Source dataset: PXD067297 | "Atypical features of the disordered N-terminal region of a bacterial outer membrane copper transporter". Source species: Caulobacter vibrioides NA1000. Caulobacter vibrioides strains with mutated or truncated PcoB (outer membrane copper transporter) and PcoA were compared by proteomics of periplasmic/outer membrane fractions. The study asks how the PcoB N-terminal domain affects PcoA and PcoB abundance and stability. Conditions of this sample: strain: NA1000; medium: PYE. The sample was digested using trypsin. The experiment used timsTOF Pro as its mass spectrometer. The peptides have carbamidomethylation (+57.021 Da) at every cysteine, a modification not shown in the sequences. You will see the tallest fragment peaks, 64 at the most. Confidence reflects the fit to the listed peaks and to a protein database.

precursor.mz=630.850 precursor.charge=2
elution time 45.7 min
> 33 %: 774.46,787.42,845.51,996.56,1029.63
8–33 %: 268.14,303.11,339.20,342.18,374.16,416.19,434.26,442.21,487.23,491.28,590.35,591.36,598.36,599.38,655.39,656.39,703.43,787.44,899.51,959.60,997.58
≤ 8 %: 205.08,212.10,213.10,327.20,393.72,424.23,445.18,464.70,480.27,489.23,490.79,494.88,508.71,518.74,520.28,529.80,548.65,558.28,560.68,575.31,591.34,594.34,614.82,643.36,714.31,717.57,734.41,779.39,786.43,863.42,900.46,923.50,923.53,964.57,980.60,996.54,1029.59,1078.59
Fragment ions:
ion	m/z
y4	434.26
y5 +G	491.28
y6 +V	590.35
y7 +L	703.43
y8 +A	774.46
y9 +A	845.51
y11 +AL	1029.63
b3 +ACA	303.11
b4 +L	416.19
b5 +A	487.23
b6 +A	558.28
ALAA internal	327.20
Interpretation: ACALAALVGSSLK
Posterior probability: 0.99
Bonds covered: 8 of 12 | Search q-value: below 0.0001 | Precursor neutral mass: 1259.685 Da | Specificity: one end was not made by the enzyme